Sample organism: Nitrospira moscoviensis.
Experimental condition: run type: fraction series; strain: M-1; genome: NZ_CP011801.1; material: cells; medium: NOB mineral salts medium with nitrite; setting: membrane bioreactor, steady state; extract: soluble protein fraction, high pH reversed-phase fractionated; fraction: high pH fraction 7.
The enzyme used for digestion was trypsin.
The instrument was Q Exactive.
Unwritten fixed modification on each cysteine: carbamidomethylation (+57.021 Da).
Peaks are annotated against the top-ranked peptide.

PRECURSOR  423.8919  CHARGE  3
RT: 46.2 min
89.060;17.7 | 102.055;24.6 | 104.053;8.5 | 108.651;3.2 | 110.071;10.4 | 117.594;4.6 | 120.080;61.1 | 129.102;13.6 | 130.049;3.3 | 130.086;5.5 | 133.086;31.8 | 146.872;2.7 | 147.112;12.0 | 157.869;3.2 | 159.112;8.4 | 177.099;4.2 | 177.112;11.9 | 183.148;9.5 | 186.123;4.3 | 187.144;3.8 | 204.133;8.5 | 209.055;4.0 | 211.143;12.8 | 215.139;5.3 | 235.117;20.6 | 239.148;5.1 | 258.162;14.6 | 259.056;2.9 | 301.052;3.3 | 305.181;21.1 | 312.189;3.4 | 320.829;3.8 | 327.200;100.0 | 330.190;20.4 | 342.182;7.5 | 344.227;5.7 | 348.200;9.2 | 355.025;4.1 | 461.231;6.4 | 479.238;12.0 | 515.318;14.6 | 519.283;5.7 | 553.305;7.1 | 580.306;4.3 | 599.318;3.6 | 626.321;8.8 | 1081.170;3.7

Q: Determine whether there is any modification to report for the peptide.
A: No, none.

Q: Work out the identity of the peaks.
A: immonium E at 102.055, immonium M at 104.053, immonium H at 110.071, immonium F at 120.080, y1-18 at 129.102, y1-17 at 130.086, y1 at 147.112, int PI-28 at 183.148, y2-18 at 186.123, int LT-28 at 187.144, y2 at 204.133, int PI at 211.143, int LT at 215.139, b2 at 235.117, y5^2 at 258.162, y3 at 305.181, int PLT at 312.189, b3-18 at 330.190, int PIM at 342.182, b3 at 348.200, b4-18 at 461.231, b4 at 479.238, y5 at 515.318

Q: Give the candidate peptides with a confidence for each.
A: HPIMFEPLTGK
ID confidence: 99%
Alternatives: none

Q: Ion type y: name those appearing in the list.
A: y1, y2, y3 and y5.